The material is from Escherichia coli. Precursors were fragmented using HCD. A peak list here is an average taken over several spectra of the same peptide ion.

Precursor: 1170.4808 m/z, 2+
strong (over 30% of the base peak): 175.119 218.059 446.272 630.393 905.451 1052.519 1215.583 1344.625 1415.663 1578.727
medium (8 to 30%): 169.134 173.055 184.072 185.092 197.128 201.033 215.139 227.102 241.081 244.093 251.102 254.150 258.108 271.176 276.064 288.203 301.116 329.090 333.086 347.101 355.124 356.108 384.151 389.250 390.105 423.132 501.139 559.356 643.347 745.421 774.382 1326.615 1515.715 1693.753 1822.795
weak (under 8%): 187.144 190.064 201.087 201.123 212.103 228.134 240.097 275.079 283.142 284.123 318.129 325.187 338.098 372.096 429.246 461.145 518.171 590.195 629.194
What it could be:
- GC[+57.0215]GDQEDYAEYFC[+57.0215]DALGTIR (0.99)
Elemental formula: C98H142N26O37S2
Explained intensity: 77%
Order not shown by the fragments: G1-C2
Labelled peaks:
y1 175.119
y2 288.203
y3 389.250
y4 446.272
y5 559.356
y6 630.393
y7 745.421
y8 905.451
y9 1052.519
y10 1215.583
y11 1344.625
y12 1415.663
y13 1578.727
y14 1693.753
y15 1822.795
b2 218.059
b3 275.079
b4 390.105
b5 518.171
y2-NH3 271.176
y4-NH3 429.246
y11-H2O 1326.615
b4-H2O 372.096
b5-NH3 501.139
b6-H2O 629.194
a2 190.064
GD internal 173.055
TI-CO internal 187.144
TI-H2O internal 197.128
AE internal 201.087
TI internal 215.139
QE-H2O internal 240.097
DQ internal 244.093
QE internal 258.108
C[+57.0215]D internal 276.064
GDQ internal 301.116
C[+57.0215]GD internal 333.086
C[+57.0215]DA internal 347.101
FC[+57.0215]D internal 423.132
C[+57.0215]GDQ internal 461.145